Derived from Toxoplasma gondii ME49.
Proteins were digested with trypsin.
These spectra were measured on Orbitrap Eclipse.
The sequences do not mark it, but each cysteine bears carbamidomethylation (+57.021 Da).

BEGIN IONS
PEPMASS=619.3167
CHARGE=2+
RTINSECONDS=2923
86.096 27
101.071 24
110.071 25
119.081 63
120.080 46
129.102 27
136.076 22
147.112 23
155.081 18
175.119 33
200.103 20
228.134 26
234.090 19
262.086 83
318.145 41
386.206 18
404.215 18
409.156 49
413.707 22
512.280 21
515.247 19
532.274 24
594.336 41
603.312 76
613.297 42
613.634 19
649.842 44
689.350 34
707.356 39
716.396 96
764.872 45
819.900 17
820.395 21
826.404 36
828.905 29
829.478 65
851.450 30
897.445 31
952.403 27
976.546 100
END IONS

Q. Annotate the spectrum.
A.
  147.112 y1
  404.215 y3
  532.274 y4
  603.312 y5
  716.396 y6
  829.478 y7
  976.546 y8
  262.086 b2
  409.156 b3
  129.102 y1-H2O
  386.206 y3-H2O
  515.247 y4-NH3
  234.090 a2
  200.103 internal AQ
  86.096 imm L/I
  101.071 imm Q
  120.080 imm F

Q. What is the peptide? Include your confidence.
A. TCFLLAQQEK, probability 0.99